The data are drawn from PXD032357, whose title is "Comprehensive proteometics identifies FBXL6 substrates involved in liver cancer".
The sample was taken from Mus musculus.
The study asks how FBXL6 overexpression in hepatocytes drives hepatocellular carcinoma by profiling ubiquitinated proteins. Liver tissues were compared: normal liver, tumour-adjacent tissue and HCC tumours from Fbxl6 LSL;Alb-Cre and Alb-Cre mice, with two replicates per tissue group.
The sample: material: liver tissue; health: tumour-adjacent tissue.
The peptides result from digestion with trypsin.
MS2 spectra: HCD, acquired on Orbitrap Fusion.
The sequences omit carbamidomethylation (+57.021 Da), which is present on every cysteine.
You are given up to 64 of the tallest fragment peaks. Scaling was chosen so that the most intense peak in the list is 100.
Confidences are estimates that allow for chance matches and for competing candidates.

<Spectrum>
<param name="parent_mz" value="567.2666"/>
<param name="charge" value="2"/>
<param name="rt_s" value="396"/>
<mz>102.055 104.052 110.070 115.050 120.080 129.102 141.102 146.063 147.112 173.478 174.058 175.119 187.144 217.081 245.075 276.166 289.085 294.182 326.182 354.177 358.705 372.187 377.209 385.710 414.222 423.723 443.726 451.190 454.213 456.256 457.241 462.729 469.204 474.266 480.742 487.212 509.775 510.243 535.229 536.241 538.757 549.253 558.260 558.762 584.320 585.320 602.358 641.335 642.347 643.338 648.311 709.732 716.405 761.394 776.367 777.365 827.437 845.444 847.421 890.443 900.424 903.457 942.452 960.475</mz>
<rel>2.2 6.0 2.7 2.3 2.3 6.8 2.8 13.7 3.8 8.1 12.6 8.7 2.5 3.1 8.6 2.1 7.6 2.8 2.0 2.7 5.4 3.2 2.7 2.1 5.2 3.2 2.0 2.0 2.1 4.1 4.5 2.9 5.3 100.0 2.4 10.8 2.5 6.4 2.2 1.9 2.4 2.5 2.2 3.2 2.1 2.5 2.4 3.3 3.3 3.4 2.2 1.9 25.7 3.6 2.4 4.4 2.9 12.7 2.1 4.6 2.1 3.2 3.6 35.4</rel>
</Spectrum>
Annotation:
175.119 y1 +R
276.166 y2 +T
377.209 y3 +T
474.266 y4 +P
716.405 y5 +K(gg)
358.705 y5(2+)
845.444 y6 +E
960.475 y7 +D
480.742 y7(2+)
174.058 b1 +(ac)-M
289.085 b2 +D
456.256 y4-H2O
457.241 y4-NH3
827.437 y6-H2O
414.222 y6-H2O(2+)
942.452 y7-H2O
146.063 a1
558.260 p-H2O(2+)
217.081 internal-DE-CO
245.075 internal-DE
354.177 internal-EK(gg)-H2O
372.187 internal-EK(gg)
469.204 internal-DEK(gg)-H2O
487.212 internal-DEK(gg)
102.055 Imm-E
104.052 Imm-M
Likeliest peptide: (ac)-MDEK(gg)PTTR, very strong
Mods: acetylation on the N-terminus and a diglycine remnant of ubiquitin on K4
Formula: C45H76N14O18S
Calculated monoisotopic mass: 1132.5183 Da
Share of listed intensity explained: 72%
Precursor neutral mass: 1132.519 Da
Order not fixed by the main ion series: none